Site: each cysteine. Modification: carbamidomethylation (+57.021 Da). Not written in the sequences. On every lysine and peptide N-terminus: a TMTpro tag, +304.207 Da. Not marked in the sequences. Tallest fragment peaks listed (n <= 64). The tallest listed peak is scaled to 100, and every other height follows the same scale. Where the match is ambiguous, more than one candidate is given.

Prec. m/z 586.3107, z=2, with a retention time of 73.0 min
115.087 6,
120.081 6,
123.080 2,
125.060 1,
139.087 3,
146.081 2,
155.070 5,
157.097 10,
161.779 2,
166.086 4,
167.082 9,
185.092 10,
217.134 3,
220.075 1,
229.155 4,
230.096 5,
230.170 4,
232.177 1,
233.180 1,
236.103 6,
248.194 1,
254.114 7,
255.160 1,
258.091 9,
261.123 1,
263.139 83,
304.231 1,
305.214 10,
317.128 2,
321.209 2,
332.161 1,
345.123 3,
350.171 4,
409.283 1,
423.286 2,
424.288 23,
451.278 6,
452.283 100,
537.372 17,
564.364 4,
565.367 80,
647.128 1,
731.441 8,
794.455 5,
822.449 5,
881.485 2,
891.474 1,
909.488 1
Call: FIPCSPF, 95%
PTMs: only the fixed ones
Theoretical neutral mass: 1170.6068 Da
Explained intensity: 83%
Bonds covered: 5 of 6
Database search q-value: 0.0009
From protein: Dihydropyrimidinase-related protein 3 (DPYSL3, Q14195)
Location: 468-474
Specificity: one end was not made by the enzyme
Residues the ladder does not order: P3-C4
Interpreted peaks: 120.081 (F immonium), 157.097 (internal SP-CO), 166.086 (y1), 167.082 (internal SP-H2O), 185.092 (internal SP), 230.096 (internal PC-CO), 258.091 (internal PC), 263.139 (y2), 305.214 (whole tag), 332.161 (y3-H2O), 345.123 (internal PCS), 350.171 (y3), 424.288 (a1), 452.283 (b1), 537.372 (a2), 565.367 (b2), 794.455 (a4), 822.449 (b4), 881.485 (a5), 891.474 (b5-H2O), 909.488 (b5)

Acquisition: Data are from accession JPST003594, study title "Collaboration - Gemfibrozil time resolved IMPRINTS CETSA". The sample was obtained from Homo sapiens. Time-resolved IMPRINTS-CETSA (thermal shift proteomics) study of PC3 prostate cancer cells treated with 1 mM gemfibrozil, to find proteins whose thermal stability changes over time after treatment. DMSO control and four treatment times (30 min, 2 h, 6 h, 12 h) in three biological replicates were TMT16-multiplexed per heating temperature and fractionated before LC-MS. Digestion of the proteins employed trypsin. MS/MS on Q Exactive, fragmentation by HCD.